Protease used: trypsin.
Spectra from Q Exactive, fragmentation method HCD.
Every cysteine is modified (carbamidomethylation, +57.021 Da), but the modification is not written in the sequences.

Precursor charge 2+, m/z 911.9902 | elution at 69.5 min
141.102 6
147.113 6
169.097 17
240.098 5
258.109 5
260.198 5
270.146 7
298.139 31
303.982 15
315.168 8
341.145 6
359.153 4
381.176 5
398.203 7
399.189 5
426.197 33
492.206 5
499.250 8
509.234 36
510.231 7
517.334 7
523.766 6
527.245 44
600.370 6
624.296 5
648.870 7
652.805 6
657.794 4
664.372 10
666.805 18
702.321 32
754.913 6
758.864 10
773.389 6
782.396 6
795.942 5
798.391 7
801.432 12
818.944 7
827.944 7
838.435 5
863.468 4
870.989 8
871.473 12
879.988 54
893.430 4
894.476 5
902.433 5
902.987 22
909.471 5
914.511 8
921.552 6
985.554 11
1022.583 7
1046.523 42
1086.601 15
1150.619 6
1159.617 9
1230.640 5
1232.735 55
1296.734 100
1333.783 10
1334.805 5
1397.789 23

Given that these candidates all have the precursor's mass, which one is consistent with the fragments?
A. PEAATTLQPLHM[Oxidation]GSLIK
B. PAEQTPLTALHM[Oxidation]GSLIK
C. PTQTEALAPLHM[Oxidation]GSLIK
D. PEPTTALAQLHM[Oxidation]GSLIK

Answer: B

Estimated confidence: firm
Marked peaks: 1296.734 [y(12)], 1232.735 [y(12)-CH4SO], 879.988 [precursor-CH4SO++], 527.245 [b(5)], 509.234 [b(5)-H2O], 426.197 [b(4)], 298.139 [b(3)], 1397.789 [y(13)], 902.987 [precursor-H2O++], 169.097 [b(2)], 1086.601 [y(10)], 801.432 [y(7)], 985.554 [y(9)], 1333.783 [y(13)-CH4SO], 664.372 [y(6)], 1159.617 [b(11)], 914.511 [y(8)], 499.250 [a(5)], 818.944 [y(15)-H2O++], 398.203 [a(4)], 270.146 [a(3)], 648.870 [y(12)++], 827.944 [y(15)++], 517.334 [y(5)], 782.396 [b(15)++], 141.102 [a(2)], 773.389 [b(15)-H2O++], 921.552 [y(9)-CH4SO], 600.370 [y(6)-CH4SO], 147.113 [y(1)], 754.913 [y(14)-NH3++], 341.145 [EQT-H2O internal], 909.471 [b(9)], 795.942 [y(15)-CH4SO++], 240.098 [EQ-H2O internal], 260.198 [y(2)], 624.296 [b(6)], 258.109 [EQ internal], 838.435 [b(8)], 359.153 [EQT internal], 863.468 [y(16)++]